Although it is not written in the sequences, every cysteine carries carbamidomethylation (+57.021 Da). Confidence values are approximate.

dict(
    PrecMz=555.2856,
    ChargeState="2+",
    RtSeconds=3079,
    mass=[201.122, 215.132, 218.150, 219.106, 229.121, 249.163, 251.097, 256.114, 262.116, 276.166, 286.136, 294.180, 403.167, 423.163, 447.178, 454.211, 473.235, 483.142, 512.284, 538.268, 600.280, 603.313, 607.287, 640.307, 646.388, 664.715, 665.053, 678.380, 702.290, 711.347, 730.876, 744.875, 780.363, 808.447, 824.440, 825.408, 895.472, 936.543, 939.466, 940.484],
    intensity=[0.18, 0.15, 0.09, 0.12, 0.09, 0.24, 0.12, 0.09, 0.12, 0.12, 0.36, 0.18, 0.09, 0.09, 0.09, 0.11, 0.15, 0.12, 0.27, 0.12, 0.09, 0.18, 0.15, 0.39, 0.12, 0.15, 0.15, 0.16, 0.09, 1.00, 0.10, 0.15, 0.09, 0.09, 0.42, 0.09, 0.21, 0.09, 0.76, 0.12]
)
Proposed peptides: {"GLDLAMQYAK": "firm, 99%"}
Modifications: none
Elemental formula: C49H80N12O15S
Precursor error: -1.8 ppm
Bond coverage: 5 of 9
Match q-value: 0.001
Organism: Oncorhynchus mykiss
Peak assignments: 201.122 -> y2-NH3; 218.150 -> y2; 286.136 -> b3; 640.307 -> y5; 711.347 -> y6; 824.440 -> y7; 939.466 -> y8

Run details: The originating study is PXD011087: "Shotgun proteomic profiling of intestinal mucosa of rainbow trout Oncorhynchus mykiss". The sample analysed here came from Oncorhynchus mykiss. Enzyme used for proteolysis: trypsin. Acquired on TripleTOF 5600.